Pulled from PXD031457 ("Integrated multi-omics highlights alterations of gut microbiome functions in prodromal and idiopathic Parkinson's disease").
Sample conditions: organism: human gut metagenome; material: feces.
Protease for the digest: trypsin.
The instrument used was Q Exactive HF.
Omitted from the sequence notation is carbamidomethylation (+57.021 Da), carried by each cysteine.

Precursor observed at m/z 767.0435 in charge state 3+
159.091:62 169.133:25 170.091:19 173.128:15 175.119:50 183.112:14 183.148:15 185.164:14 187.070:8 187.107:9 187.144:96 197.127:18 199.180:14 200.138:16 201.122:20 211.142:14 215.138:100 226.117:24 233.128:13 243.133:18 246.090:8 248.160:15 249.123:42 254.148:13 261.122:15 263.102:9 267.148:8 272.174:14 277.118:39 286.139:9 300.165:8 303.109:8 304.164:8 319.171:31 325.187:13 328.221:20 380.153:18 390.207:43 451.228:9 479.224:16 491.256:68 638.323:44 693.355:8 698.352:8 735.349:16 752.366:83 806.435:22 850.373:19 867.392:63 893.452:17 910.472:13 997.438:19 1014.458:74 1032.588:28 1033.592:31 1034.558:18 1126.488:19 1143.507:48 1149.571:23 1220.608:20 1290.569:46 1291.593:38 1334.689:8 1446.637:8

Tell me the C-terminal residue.
R, that is, arginine.

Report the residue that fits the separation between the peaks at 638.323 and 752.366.
With a residue mass of 114.043, asparagine (N) matches the gap of 114.043.

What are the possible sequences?
1) TILWNGPAGVFEFDNFTAGSR (confidence 99%)

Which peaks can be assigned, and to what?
{"b2": 215.14, "a2": 187.14, "y7": 752.37, "y9": 1014.46, "y5": 491.26, "y8": 867.39, "immonium W": 159.09, "y1": 175.12, "y10": 1143.51, "y11": 1290.57, "y6": 638.32, "y4": 390.21, "FT internal": 249.12, "FE internal": 277.12, "y3": 319.17, "GPA internal": 226.12, "b3": 328.22, "y8-17": 850.37, "y9-17": 997.44, "b2-18": 197.13, "b9-17": 893.45, "b9": 910.47, "PAGV internal": 325.19, "FD internal": 263.10, "GVF internal": 304.16}